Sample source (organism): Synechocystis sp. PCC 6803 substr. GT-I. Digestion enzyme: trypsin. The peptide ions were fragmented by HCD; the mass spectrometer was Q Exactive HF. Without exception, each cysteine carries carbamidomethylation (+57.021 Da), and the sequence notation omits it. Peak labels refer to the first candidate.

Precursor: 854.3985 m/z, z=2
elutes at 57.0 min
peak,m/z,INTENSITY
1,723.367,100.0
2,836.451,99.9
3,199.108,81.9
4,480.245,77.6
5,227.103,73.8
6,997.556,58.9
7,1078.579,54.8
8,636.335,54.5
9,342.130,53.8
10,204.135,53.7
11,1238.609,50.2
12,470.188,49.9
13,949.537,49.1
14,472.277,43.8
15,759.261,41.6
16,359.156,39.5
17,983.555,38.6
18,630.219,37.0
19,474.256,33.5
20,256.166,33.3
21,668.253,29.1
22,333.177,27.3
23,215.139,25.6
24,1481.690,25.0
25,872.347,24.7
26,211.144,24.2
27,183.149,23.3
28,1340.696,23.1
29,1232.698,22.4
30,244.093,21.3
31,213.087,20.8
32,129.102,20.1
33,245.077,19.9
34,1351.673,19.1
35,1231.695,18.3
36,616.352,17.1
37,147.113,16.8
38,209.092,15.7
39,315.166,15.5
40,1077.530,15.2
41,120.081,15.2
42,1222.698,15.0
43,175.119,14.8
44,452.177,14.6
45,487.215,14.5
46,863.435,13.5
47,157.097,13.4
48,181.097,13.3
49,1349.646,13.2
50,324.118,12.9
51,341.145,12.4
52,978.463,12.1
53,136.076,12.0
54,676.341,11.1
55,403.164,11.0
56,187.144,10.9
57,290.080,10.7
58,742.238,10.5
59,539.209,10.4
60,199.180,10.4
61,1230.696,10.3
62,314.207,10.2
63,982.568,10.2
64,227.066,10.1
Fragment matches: 147.113 (y1+ +K) | 204.135 (y2+ +G) | 333.177 (y3+ +E) | 480.245 (y4+ +F) | 636.335 (y6+ +GV) | 723.367 (y7+ +S) | 836.451 (y8+ +L) | 949.537 (y9+ +I) | 1078.579 (y10+ +E) | 1238.609 (y11+ +C) | 1481.690 (y13+ +DQ) | 227.103 (b2+ +[Delta:H(2)C(2)]-EA) | 342.130 (b3+ +D) | 470.188 (b4+ +Q) | 630.219 (b5+ +C) | 759.261 (b6+ +E) | 872.347 (b7+ +I) | 129.102 (y1-H2O+) | 315.166 (y3-H2O+) | 1349.646 (y12-NH3+) | 209.092 (b2-H2O+) | 324.118 (b3-H2O+) | 452.177 (b4-H2O+) | 742.238 (b6-NH3+) | 199.108 (a2+) | 157.097 (int GV) | 244.093 (int DQ) | 290.080 (int CE) | 314.207 (int ILS) | 403.164 (int CEI) | 120.081 (imm(F))
Leading candidate: [Delta:H(2)C(2)]-EADQCEILSGVFEGK - 85%
Calculated mass: 1706.7822 Da
Precursor mass error: +0.2 ppm
Explained intensity: 63%
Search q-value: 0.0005
Protein match: Chorismate synthase (aroC, P23353)
Species: Synechocystis sp.
Neutral mass: 1706.782 Da
Stretches of unproven order: E1-A2, G10-V11